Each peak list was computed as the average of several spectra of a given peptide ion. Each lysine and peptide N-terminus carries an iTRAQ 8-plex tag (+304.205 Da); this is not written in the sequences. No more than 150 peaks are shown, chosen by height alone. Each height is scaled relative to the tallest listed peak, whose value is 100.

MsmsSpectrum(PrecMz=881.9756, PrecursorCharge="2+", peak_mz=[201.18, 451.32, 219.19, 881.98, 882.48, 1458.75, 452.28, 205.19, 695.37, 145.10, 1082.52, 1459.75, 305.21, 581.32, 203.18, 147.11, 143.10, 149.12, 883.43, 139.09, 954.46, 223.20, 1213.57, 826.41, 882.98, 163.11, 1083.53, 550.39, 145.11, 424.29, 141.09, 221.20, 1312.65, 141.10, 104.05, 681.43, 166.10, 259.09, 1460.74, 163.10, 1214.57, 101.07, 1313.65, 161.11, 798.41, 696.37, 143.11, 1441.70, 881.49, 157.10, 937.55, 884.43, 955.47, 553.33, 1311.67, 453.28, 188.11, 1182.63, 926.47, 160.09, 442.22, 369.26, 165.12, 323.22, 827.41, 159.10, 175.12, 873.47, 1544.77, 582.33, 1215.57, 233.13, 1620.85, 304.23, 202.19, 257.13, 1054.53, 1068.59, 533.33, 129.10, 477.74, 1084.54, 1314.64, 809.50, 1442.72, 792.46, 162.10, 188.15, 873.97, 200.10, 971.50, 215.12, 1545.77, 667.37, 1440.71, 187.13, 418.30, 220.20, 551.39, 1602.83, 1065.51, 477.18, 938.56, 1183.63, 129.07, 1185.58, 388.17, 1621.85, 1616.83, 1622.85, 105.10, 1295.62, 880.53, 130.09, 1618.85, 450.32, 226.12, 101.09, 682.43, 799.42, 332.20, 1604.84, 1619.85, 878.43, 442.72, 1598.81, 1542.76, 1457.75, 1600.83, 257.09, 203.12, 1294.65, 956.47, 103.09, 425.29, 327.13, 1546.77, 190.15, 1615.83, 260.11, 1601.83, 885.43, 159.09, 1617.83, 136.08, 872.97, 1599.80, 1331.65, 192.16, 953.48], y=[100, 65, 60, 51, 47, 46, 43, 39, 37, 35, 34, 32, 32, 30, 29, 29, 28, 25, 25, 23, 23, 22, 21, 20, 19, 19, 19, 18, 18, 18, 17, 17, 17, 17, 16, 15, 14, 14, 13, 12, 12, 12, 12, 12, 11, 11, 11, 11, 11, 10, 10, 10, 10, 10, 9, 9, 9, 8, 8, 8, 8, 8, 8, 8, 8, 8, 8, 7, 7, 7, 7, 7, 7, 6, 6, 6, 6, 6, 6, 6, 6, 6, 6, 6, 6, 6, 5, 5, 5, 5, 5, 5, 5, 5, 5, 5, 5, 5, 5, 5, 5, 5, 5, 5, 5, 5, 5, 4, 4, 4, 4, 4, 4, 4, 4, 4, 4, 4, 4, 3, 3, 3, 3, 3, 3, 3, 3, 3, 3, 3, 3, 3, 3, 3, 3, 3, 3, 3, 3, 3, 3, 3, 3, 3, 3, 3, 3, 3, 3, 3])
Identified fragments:
y1: 451.32
y2: 550.39
y3: 681.43
y4: 809.50
y6: 937.55
y7: 1068.59
y8: 1182.63
y9: 1311.67
b1: 452.28
b2: 581.32
b3: 695.37
b4: 826.41
b6: 954.46
b7: 1082.52
b8: 1213.57
b9: 1312.65
y4-17: 792.46
b7-17: 1065.51
b9-17: 1295.62
a1: 424.29
a2: 553.33
a3: 667.37
a4: 798.41
a6: 926.47
a7: 1054.53
a8: 1185.58
precursor-18^2: 872.97
precursor-17^2: 873.47
precursor^2: 881.98
int. GAQ: 257.13
int. MGA: 260.11
int. MGAQ: 388.17
imm(Q): 101.07
imm(M): 104.05
whole tag: 305.21
a1 iso1: 425.29
b1 iso1: 453.28
y2 iso1: 551.39
b2 iso1: 582.33
y3 iso1: 682.43
b3 iso1: 696.37
a4 iso1: 799.42
b4 iso1: 827.41
precursor-17^2 iso1: 873.97
precursor^2 iso1: 882.48
precursor^2 iso2: 882.98
y6 iso1: 938.56
b6 iso1: 955.47
b6 iso2: 956.47
b7 iso1: 1083.53
b7 iso2: 1084.54
y8 iso1: 1183.63
b8 iso1: 1214.57
b8 iso2: 1215.57
b9 iso1: 1313.65
b9 iso2: 1314.64
Potential peptides:
1. FENMGAQMVK (very high, 99%)
Elemental formula: C63[13C]14H127N19[15N]2O21S2
Calculated mass: 1761.9367 Da

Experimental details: This one is from Escherichia coli. Peptides were fragmented with HCD.